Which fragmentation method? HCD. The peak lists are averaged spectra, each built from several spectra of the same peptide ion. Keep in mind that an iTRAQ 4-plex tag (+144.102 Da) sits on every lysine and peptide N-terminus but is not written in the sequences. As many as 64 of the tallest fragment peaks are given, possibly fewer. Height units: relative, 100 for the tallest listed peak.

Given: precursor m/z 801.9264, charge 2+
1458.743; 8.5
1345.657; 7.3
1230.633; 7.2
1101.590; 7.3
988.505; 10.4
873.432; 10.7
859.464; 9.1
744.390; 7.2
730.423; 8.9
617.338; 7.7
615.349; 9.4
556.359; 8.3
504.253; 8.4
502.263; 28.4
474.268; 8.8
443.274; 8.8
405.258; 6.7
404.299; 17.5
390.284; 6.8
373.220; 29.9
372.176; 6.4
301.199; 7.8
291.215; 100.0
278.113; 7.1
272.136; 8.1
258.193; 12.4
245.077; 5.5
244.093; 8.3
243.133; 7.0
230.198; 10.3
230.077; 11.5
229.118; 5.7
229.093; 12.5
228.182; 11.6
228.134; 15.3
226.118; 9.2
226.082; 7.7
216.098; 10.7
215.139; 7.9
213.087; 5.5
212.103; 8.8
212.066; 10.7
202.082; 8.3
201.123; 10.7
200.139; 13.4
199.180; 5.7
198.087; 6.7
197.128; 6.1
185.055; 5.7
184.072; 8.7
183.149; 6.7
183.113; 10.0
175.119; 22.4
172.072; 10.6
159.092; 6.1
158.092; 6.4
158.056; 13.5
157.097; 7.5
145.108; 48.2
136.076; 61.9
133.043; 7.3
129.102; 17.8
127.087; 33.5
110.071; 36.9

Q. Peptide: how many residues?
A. A total of 12 residues.

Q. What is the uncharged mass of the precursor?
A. Take the m/z, subtract 1.00728, multiply what remains by 2, and you get 1601.838 Da.

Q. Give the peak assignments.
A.
175.119 y1
504.253 y4
617.338 y5
730.423 y6
859.464 y7
988.505 y8
1101.590 y9
1230.633 y10
1345.657 y11
258.193 b1
373.220 b2
502.263 b3
615.349 b4
744.390 b5
873.432 b6
158.092 y1-NH3
272.136 y2-NH3
230.198 a1
474.268 a3
372.176 internal-ELE
145.108 tag ion

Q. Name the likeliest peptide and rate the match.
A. LDELEELLTNNR, 99%

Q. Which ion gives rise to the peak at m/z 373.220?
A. m/z 373.220 represents b2, namely the first 2 residues (LD), charge 1+.